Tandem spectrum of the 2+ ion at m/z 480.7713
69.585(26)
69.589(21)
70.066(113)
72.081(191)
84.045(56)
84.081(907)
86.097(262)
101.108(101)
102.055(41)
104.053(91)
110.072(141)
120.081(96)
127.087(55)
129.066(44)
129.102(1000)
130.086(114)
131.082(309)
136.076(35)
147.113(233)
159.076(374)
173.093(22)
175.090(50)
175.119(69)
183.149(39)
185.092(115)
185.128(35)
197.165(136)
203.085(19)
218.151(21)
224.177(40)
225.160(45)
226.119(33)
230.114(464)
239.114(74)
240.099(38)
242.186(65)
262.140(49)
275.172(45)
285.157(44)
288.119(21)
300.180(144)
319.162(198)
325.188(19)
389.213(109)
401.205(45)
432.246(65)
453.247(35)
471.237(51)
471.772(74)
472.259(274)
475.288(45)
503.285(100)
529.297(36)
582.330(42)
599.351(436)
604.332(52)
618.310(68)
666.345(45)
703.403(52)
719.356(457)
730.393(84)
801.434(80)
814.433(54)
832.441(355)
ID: KLTDAIGDK
Confidence in the match: 99%
Modifications: none
Calculated monoisotopic mass: 959.5288 Da
Cleavages seen: 8 of 8
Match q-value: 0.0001
From protein: Enolase (eno, A0A3G8M187)
Stretches of unproven order: none
Peak assignments: 84.081 = immonium K-NH3, 86.097 = immonium L/I, 101.108 = a1, 129.102 = y1-H2O, 130.086 = y1-NH3, 147.113 = y1, 224.177 = b2-H2O, 225.160 = b2-NH3, 242.186 = b2, 262.140 = y2, 288.119 = int(TDA), 319.162 = y3, 401.205 = int(LTDA), 432.246 = y4, 471.772 = precursor-H2O^2, 472.259 = precursor-NH3^2, 503.285 = y5, 529.297 = b5, 618.310 = y6, 719.356 = y7, 814.433 = b8, 832.441 = y8

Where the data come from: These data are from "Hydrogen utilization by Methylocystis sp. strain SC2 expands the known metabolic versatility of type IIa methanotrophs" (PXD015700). The specimen is from Methylocystis hydrogenophila. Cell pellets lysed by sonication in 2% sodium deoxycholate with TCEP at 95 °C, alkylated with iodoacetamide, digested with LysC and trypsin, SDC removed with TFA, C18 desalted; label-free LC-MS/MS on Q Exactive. The sample: strain: SC2; material: cells. The sample was digested using trypsin. Data were collected on Q Exactive.